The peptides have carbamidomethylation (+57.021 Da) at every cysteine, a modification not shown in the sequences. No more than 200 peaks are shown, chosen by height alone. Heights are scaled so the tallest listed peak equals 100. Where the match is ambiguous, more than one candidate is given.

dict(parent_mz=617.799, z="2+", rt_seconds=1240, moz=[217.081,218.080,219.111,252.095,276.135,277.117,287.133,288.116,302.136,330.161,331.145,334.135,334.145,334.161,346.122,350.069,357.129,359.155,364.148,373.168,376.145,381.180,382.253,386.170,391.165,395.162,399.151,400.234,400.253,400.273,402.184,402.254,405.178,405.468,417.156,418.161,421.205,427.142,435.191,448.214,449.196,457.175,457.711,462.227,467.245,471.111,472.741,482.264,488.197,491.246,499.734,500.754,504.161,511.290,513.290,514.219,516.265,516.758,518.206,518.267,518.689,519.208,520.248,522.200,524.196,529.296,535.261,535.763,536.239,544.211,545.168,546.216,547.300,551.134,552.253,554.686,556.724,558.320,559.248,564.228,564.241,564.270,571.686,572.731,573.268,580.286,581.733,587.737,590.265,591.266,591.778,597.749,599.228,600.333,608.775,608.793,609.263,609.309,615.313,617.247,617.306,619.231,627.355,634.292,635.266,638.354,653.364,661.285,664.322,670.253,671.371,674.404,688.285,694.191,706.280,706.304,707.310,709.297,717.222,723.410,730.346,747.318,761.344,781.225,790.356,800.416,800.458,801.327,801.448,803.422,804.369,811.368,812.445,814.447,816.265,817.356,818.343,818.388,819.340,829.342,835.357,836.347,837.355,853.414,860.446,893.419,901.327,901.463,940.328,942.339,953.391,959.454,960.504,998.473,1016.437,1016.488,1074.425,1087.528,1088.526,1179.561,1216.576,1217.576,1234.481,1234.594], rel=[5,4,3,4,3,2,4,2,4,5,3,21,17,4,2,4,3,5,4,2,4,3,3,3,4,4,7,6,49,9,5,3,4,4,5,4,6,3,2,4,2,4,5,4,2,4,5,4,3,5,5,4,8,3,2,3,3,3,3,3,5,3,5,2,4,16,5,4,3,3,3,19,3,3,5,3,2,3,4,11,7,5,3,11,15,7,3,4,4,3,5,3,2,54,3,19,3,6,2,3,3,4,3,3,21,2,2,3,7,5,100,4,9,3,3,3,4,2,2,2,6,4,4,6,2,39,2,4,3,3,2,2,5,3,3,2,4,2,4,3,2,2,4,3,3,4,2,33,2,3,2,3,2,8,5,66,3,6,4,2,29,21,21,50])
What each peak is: 400.253 = y4, 529.296 = y5 +E, 600.333 = y6 +A, 671.371 = y7 +A, 800.416 = y8 +Q[Deamidated], 901.463 = y9 +T, 1016.488 = y10 +D, 1087.528 = y11 +A, 219.111 = b2 +FA, 334.135 = b3 +D, 435.191 = b4 +T, 564.228 = b5 +Q[Deamidated], 635.266 = b6 +A, 706.304 = b7 +A, 511.290 = y5-H2O, 653.364 = y7-H2O, 998.473 = y10-H2O, 535.261 = y11-H2O++, 546.216 = b5-H2O, 688.285 = b7-H2O, 608.793 = p-H2O++, 1234.594 = p, 217.081 = internal DT, 288.116 = internal ADT, 302.136 = internal TQ[Deamidated]A, 346.122 = internal DTQ[Deamidated], 373.168 = internal TQ[Deamidated]AA, 535.763 = y11-H2O++ isotope, 1088.526 = y11 isotope
Shortlist:
1. FADTQ[Deamidated]AAEPVGK (0.99)
PTMs: deamidation on Q5
Chemical formula: C54H83N13O20
Calculated monoisotopic mass: 1233.5877 Da
Share of listed intensity explained: 49%
Cleavages seen: 8 of 11
Source protein: Leucine--tRNA ligase (leuS, B8GW27)
Residues: 513-524
Residues the ladder does not order: P9-K12

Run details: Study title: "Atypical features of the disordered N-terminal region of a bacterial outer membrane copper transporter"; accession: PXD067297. The sample originates from Caulobacter vibrioides NA1000. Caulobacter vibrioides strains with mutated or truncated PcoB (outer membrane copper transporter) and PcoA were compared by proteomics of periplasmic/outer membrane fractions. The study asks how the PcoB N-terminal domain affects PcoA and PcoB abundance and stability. The sample: strain: NA1000; medium: PYE. The proteins had been digested by trypsin. The instrument used was timsTOF Pro.